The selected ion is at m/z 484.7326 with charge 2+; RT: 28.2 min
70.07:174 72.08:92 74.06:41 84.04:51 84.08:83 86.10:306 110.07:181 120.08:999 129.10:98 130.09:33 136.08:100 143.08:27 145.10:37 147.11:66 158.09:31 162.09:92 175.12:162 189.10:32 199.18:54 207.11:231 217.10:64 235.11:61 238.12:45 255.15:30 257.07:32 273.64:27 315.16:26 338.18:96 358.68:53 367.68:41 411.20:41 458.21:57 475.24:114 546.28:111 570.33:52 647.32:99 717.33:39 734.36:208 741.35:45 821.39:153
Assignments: immonium T at 74.06, immonium H at 110.07, immonium F at 120.08, immonium Y at 136.08, y1-17 at 158.09, y1 at 175.12, a2 at 207.11, b2-18 at 217.10, b2 at 235.11, y4^2 at 273.64, y5-18^2 at 315.16, y2 at 338.18, y6-18^2 at 358.68, y6^2 at 367.68, y7^2 at 411.20, y3-17 at 458.21, y3 at 475.24, y4 at 546.28, y5 at 647.32, y6-17 at 717.33, y6 at 734.36, y7 at 821.39
Possible identities: {"FSSTAHYR": "99%"}
PTMs: none
Chemical formula: C43H61N13O13
Monoisotopic mass: 967.4512 Da
Precursor mass error: -0.5 ppm
Intensity explained: 68%
Backbone bonds with an ion: 7 of 7
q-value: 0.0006
Order taken from the database: none

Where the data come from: Proteins were proteolysed with trypsin. Data were collected with HCD fragmentation on Q Exactive.